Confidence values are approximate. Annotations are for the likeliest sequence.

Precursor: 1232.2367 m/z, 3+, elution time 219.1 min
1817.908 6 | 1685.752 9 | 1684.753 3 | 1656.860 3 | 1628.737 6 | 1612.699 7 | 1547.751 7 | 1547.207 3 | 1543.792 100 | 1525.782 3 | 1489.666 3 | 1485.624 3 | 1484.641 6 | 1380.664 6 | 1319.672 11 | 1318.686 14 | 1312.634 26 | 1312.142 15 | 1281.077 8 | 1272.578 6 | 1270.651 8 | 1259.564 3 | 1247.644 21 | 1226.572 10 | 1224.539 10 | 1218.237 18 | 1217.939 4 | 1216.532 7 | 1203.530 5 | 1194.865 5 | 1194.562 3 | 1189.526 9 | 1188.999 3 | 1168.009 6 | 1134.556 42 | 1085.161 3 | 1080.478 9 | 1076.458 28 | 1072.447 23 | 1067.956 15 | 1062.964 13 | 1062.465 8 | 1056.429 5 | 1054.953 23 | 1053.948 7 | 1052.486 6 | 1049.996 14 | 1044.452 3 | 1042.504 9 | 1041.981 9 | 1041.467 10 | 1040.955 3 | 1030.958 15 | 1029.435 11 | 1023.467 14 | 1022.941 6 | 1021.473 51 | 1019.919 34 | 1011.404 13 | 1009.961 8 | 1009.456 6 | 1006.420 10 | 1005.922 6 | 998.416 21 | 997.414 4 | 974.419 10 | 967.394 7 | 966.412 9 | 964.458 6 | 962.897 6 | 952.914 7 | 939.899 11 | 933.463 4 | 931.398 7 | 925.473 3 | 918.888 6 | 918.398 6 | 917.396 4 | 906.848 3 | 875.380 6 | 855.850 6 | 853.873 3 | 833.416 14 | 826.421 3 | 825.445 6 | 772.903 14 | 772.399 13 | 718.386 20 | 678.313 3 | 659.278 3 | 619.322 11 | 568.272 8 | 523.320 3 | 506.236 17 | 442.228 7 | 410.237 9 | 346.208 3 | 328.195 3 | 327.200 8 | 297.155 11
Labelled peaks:
  346.208 y3
  506.236 y4
  619.322 y5
  718.386 y6
  833.416 y7
  964.458 y8
  1021.473 y9
  1134.556 y10
  1247.644 y11
  1318.686 y12
  1543.792 y14
  772.399 y14^2+
  1656.860 y15
  1312.142 y23^2+
  1380.664 y24^2+
  1547.207 y27^2+
  1684.753 y29^2+
  327.200 b3
  442.228 b4
  659.278 b6
  1072.447 b9
  1484.641 b13
  1612.699 b14
  875.380 b15^2+
  939.899 b16^2+
  1019.919 b17^2+
  1076.458 b18^2+
  1188.999 b20^2+
  1224.539 b21^2+
  1281.077 b22^2+
  328.195 y3-18
  1525.782 y14-18
  931.398 b16-17^2+
  1011.404 b17-17^2+
  1067.956 b18-17^2+
  1272.578 b22-17^2+
  1044.452 a9
  1226.572 parent-17^3+
  297.155 internal PQA
  410.237 internal IPQA
  523.320 internal PQAIL
  678.313 internal PSEVQH
  772.903 y14^2+ 13C
  1312.634 y23^2+ 13C
Top candidate: [+43.0058]-AIVDC[+57.0215]GFEHPSEVQHEC[+57.0215]IPQAILGMDVLC[+57.0215]QAK
Chance of being right: 0.99
Modifications: carbamylation on the N-terminus, carbamidomethylation on C5, carbamidomethylation on C17 and carbamidomethylation on C29
Chemical formula: C157H248N44O51S4
Calculated monoisotopic mass: 3693.7048 Da
Cleavages seen: 22 of 31
Observed mass: 3693.688 Da

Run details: Taxon: Homo sapiens. Conditions of this sample: material: glioblastoma cell line cells. Fragmentation | HCD.